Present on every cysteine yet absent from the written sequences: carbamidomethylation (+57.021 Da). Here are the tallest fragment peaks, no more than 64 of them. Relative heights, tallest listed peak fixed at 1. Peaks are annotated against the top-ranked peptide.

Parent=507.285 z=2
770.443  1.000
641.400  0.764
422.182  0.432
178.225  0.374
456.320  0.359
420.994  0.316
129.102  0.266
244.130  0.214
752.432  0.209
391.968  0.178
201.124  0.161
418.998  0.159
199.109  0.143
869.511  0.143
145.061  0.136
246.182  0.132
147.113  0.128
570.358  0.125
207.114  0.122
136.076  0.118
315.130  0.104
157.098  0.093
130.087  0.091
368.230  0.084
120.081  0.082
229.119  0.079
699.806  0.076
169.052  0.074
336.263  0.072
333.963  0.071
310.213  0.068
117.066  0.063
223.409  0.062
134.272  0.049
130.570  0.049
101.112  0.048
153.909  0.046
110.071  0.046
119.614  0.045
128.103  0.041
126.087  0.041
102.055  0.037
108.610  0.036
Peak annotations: [(147.113, "y1 +K"), (246.182, "y2 +V"), (456.320, "y4 +PI"), (570.358, "y5 +N"), (641.400, "y6 +A"), (770.443, "y7 +E"), (869.511, "y8 +V"), (145.061, "b2 +SG"), (244.130, "b3 +V"), (129.102, "y1-H2O"), (130.087, "y1-NH3"), (752.432, "y7-H2O"), (117.066, "a2"), (157.098, "GV internal"), (201.124, "VE-CO internal"), (229.119, "VE internal"), (310.213, "PIV internal"), (315.130, "EAN internal"), (102.055, "imm. E")]
Shortlist:
- SGVEANPIVK (prob. 99%)
Modified residues: none
Theoretical neutral mass: 1012.5553 Da
Protein's organism: Plasmodium berghei
Precursor neutral mass: 1012.555 Da

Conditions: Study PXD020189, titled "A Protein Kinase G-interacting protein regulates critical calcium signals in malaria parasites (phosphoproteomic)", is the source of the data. The biological material was derived from Plasmodium berghei ANKA. The study examines how the cGMP-dependent protein kinase PKG controls calcium signals in malaria parasites through its partner protein ICM1. Phosphoproteomic analysis in Plasmodium berghei gametocytes maps a densely phosphorylated ICM1 region whose phosphorylation depends on PKG activity. Experimental condition: strain: ANKA. The peptides come from proteins digested with trypsin. Analysis was carried out on Orbitrap Fusion Lumos.